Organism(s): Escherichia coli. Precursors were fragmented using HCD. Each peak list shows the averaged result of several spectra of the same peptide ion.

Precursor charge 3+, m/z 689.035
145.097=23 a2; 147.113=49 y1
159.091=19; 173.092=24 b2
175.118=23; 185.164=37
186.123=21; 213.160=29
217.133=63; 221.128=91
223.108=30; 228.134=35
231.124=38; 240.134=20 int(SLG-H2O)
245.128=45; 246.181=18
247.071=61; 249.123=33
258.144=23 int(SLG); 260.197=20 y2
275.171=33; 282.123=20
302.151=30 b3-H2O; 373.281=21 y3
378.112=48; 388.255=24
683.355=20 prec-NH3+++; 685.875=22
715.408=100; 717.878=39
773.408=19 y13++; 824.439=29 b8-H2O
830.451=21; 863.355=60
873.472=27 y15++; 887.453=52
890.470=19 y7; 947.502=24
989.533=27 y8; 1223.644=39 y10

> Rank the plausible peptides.
#1 ATFSLGKHPHVELC[+57.0215]DLLK 99%